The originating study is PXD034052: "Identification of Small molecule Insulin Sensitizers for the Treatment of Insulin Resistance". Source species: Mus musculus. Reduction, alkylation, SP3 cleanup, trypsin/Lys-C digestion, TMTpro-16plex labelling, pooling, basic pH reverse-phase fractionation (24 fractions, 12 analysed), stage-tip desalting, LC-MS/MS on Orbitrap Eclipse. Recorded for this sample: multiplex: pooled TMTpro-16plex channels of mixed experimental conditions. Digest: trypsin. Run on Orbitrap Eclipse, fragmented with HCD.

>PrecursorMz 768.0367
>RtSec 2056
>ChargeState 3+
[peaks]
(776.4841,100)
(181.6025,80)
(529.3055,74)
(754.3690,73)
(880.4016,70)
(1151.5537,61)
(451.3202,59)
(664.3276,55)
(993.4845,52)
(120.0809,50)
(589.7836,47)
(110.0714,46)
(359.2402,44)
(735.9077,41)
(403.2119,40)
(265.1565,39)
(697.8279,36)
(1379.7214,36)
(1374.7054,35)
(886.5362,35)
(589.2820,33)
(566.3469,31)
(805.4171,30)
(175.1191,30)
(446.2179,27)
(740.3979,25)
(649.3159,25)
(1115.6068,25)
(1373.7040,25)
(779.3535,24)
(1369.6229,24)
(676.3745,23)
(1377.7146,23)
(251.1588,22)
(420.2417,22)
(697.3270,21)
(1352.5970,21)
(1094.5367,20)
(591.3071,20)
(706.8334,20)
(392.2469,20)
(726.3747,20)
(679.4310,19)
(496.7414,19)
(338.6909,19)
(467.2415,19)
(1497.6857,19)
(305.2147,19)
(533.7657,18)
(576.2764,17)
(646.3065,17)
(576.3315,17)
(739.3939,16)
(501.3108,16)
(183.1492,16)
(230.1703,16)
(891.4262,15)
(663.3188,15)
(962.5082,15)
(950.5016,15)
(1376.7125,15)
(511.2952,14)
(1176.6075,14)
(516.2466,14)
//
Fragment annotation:
- y1 +R, 175.1191
- y5, 664.3276
- y6 +D, 779.3535
- y7 +T, 880.4016
- y8 +L, 993.4845
- y9 +T, 1094.5367
- y11 +W(diox)G, 1369.6229
- y12 +Q, 1497.6857
- b1 +(tmtpro)-S, 392.2469
- b2 +H, 529.3055
- b2^2+, 265.1565
- b3 +F, 676.3745
- b3^2+, 338.6909
- b4 +E, 805.4171
- b4^2+, 403.2119
- b5^2+ +Q, 467.2415
- b6 +W(diox), 1151.5537
- b6^2+, 576.2764
- y11-17, 1352.5970
- b2-18, 511.2952
- b8-18^2+, 646.3065
- a2, 501.3108
- H immonium, 110.0714
- F immonium, 120.0809
- cleaved tag, 305.2147
ID: (tmtpro)-SHFEQW(diox)GTLTDC(cam)VVMR, probability 90%
Elemental formula: C93[13C]7H153N25[15N]2O31S2; Monoisotopic mass: 2301.0843 Da; Share of listed intensity explained: 42%; Bonds covered: 12 of 15; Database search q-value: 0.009; Organism: Mus musculus; Observed mass: 2301.088 Da; Stretches of unproven order: C12-M15